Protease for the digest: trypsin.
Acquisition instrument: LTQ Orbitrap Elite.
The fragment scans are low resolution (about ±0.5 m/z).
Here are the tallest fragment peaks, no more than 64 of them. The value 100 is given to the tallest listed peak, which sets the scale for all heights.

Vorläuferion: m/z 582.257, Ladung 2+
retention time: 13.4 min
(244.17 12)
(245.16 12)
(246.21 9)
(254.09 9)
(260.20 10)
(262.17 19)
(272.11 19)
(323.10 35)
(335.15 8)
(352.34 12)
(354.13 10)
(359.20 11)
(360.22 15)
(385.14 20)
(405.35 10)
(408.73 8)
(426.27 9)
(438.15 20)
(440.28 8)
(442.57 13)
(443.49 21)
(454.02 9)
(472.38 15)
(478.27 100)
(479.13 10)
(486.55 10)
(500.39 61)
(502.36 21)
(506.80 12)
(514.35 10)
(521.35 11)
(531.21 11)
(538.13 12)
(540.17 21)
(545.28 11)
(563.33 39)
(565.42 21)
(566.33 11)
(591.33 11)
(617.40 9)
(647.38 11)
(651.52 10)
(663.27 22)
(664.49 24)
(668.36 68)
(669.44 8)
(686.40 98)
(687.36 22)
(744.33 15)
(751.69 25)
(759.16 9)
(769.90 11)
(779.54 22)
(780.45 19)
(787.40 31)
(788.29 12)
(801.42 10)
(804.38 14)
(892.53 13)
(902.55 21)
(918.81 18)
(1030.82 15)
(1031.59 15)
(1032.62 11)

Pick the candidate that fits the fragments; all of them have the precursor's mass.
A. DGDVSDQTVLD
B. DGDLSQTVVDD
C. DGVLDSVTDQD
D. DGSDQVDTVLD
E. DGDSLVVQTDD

DGVLDSVTDQD, option C.

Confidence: near certain
Marked peaks:
* 262.17 = y2
* 478.27 = y4
* 664.49 = y6
* 779.54 = y7
* 892.53 = y8
* 272.11 = b3
* 385.14 = b4
* 500.39 = b5
* 686.40 = b7
* 787.40 = b8
* 902.55 = b9
* 245.16 = y2-NH3
* 359.20 = y3-H2O
* 360.22 = y3-NH3
* 254.09 = b3-H2O
* 668.36 = b7-H2O
* 244.17 = a3 or y2-H2O
* 479.13 = y4 M+1
* 669.44 = b7-H2O M+1
* 687.36 = b7 M+1
* 788.29 = b8 M+1